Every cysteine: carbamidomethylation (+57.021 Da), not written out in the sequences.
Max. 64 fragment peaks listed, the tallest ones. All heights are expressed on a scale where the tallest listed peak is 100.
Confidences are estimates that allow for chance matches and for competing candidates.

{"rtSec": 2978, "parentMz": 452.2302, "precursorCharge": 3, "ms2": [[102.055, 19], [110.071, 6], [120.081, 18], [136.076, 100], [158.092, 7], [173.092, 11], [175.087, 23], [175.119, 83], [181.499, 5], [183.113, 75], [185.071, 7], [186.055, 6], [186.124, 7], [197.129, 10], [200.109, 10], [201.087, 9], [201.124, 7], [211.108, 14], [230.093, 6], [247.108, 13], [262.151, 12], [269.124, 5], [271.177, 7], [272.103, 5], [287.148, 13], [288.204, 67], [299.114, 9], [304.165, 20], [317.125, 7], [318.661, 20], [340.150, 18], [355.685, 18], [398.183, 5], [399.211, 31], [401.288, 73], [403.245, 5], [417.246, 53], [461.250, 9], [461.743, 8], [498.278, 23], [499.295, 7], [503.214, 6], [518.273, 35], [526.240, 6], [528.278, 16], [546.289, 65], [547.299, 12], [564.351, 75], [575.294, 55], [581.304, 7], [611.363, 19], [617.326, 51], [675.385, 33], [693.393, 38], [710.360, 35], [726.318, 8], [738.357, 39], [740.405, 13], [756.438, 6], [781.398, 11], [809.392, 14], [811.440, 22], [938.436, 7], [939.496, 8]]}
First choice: FRVN(+0.98)GYAEIER
Posterior probability: 99%
Mods: deamidation on N4; Formula: C60H91N17O19; Calculated mass: 1353.6677 Da; Mass error: +0.8 ppm; Bonds covered: 8 of 10; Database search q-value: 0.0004; Protein match: ATP synthase subunit b, chloroplastic (atpF, P08214); Location: 84-94
Peak labels: 175.12 (y1) | 304.17 (y2) | 417.25 (y3) | 546.29 (y4) | 617.33 (y5) | 403.25 (b3) | 518.27 (b4) | 575.29 (b5) | 738.36 (b6) | 809.39 (b7) | 938.44 (b8) | 158.09 (y1-17) | 528.28 (y4-18) | 287.15 (b2-17) | 547.30 (a5) | 710.36 (a6) | 781.40 (a7) | 173.09 (internal AE-28) | 201.09 (internal AE) | 102.06 (E immonium) | 120.08 (F immonium) | 136.08 (Y immonium)

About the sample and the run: Origin (species): Lathyrus oleraceus. Sample conditions: material: chloroplast membrane fraction; extract: sucrose gradient membrane fraction, in-gel tryptic digest. Protein cleavage by trypsin. These spectra were measured on Orbitrap Eclipse.